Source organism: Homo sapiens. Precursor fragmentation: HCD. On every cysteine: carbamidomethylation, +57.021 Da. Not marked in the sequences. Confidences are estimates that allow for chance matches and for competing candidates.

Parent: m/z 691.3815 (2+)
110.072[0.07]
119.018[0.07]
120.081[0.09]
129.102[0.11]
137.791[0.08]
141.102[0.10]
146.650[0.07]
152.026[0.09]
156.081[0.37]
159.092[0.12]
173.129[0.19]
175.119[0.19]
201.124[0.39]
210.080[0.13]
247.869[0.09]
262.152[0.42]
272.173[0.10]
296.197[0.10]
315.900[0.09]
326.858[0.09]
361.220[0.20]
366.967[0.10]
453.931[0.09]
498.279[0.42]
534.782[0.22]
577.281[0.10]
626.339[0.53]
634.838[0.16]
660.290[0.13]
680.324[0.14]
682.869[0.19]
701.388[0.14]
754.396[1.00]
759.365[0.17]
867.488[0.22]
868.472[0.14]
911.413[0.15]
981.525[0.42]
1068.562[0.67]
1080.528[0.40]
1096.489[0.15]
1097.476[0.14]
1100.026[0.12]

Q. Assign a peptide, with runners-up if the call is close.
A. LSLSNIQQHSVR
Match confidence: secure

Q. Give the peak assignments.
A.
y6 754.396
y9 1068.562
y5 626.339
y4 498.279
y8 981.525
b2 201.124
y7 867.488
y9++ 534.782
y3 361.220
y1 175.119
a2 173.129
parent-NH3++ 682.869
y11++ 634.838
b3-H2O 296.197
Imm-H 110.072